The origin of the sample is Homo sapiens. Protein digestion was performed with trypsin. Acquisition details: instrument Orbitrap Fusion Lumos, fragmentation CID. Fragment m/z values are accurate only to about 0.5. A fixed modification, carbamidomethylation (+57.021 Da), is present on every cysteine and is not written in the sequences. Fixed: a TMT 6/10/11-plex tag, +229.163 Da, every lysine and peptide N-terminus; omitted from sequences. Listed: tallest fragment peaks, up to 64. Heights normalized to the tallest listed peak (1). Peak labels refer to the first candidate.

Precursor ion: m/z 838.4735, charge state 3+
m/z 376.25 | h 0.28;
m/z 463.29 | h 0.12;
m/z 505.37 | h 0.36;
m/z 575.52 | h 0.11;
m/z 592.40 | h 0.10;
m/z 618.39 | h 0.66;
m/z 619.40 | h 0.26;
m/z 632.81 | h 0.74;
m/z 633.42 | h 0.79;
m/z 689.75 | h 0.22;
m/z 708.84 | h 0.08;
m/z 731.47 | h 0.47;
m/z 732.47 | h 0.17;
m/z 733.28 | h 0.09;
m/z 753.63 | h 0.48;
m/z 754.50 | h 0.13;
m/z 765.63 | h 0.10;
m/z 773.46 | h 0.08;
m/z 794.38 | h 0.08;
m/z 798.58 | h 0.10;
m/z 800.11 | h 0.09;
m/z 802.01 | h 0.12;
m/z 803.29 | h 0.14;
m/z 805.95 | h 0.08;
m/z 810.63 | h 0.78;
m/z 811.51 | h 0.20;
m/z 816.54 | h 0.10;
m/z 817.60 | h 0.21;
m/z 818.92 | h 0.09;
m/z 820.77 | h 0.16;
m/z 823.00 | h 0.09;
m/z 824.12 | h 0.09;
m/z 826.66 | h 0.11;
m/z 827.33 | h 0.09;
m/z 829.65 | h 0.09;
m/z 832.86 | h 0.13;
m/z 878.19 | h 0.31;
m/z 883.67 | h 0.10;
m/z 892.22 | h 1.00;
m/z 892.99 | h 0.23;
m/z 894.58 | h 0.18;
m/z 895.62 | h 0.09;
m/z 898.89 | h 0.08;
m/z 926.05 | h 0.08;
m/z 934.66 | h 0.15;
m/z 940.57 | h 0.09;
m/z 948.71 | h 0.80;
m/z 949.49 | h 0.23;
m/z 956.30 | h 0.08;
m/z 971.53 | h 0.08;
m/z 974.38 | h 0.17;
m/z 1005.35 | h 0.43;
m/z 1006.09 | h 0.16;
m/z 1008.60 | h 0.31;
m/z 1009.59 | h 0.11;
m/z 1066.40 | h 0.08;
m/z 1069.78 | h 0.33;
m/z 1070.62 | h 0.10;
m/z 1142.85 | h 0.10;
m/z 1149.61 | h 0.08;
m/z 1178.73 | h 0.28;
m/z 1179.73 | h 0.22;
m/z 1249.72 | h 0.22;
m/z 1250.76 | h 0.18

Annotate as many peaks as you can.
{"376.25": "y(1) +K", "505.37": "y(2) +E", "618.39": "y(3) +L", "731.47": "y(4) +I", "894.58": "y(5) +Y", "1008.60": "y(6) +N", "1249.72": "y(8) +LQ", "1149.61": "b(8)", "575.52": "b(8)^2", "632.81": "b(9)^2 +D", "753.63": "b(11)^2 +LQ", "810.63": "b(12)^2 +N", "892.22": "b(13)^2 +Y", "948.71": "b(14)^2 +I", "1005.35": "b(15)^2 +L", "1069.78": "b(16)^2 +E", "619.40": "y(3)+i", "732.47": "y(4)+i", "895.62": "y(5)+i", "1009.59": "y(6)+i", "1250.76": "y(8)+i"}

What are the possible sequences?
YRGPGIFEDLQNYILEK, probability 0.99

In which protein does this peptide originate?
Thioredoxin-related transmembrane protein 4 (TMX4, Q9H1E5), residues 122 to 138.